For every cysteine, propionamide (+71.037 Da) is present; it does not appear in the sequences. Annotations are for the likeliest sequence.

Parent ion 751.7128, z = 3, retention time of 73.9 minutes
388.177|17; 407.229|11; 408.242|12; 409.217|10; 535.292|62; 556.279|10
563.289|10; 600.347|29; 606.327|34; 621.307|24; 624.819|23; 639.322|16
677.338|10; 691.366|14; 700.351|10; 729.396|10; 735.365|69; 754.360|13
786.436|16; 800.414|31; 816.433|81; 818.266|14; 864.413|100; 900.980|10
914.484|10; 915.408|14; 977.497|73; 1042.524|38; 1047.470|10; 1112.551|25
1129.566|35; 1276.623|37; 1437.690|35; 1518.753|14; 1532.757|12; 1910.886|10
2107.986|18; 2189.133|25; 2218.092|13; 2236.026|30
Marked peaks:
407.229 → y3 +IM[Oxidation]K
535.292 → y4 +Q
606.327 → y5 +A
735.365 → y6 +E
864.413 → y7 +E
977.497 → y8 +L
1437.690 → y12
1910.886 → y17
729.396 → b7
816.433 → b8 +S
1042.524 → b10 +PE
1129.566 → b11 +S
1276.623 → b12 +F
1518.753 → b14 +LE
800.414 → y7-CH4SO
754.360 → y13-NH3(2+)
556.279 → b11-H2O(2+)
Possible sequences:
- TLKPGTMSPESFLEEAQIM[Oxidation]K (0.99)
PTMs: oxidation on M19 | Elemental formula: C98H161N23O33S2 | Cleavages seen: 11 of 19 | Protein's organism: Homo sapiens | Precursor neutral mass: 2252.117 Da | Stretches of unproven order: T1-K3, P4-M7, P9-E10, I18-K20

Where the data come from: Source organism: Homo sapiens. Sample details: material: cerebral cortex; clinical group: Alzheimer disease; extract: sarkosyl-insoluble fraction. Digestion: trypsin. The data come from timsTOF Pro.